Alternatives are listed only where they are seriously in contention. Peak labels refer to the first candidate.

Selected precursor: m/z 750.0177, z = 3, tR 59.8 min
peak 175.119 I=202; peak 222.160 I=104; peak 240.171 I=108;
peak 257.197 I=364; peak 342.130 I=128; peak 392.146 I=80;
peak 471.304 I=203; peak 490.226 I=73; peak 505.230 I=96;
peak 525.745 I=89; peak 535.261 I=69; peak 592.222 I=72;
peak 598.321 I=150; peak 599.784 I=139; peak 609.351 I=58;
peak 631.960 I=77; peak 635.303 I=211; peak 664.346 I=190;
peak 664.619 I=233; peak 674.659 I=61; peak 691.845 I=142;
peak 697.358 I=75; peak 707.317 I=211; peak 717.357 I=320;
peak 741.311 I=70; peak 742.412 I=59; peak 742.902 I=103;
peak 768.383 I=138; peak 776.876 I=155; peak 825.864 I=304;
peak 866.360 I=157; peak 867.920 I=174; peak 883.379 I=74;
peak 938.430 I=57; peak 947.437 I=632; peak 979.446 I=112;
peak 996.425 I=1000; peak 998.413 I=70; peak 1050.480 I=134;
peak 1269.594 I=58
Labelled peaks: 175.119 (y1), 471.304 (y4), 866.360 (y6), 979.446 (y7), 490.226 (y7²⁺), 1050.480 (y8), 525.745 (y8²⁺), 825.864 (y14²⁺), 883.379 (y15²⁺), 996.425 (y17²⁺), 664.619 (y17³⁺), 707.317 (y18³⁺), 257.197 (b2), 598.321 (b5), 535.261 (b10²⁺), 599.784 (b11²⁺), 1269.594 (b12), 635.303 (b12²⁺), 691.845 (b13²⁺), 768.383 (y6-H3PO4), 776.876 (y14-H3PO4²⁺), 947.437 (y17-H3PO4²⁺), 240.171 (b2-NH3), 717.357 (prec-H3PO4³⁺), 342.130 (internal PED)
Peptide candidates:
* KKPEDPSSEAEALC[+125.0477]S[+79.9663]PAKR: 99%
Modified residues: N-ethylmaleimide on C14 and phosphorylation on S15
Elemental formula: C91H151N26O36PS
Mass error: +3.1 ppm
Protein: Nuclear autoantigenic sperm protein homolog (Nasp, Q9I7K6)
Species: Drosophila melanogaster
Order taken from the database: P3-E4, P6-A10, C14-S15, P16-K18

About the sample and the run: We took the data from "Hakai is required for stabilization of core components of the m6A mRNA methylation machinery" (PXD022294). The sample was prepared from Drosophila melanogaster. Sample conditions: strain: S2R+; material: cells; silac mix: Hakai knockdown (heavy) vs lacZ control knockdown (light), forward. For digestion, trypsin was used. Mass spectrometer Q Exactive Plus, fragmentation HCD.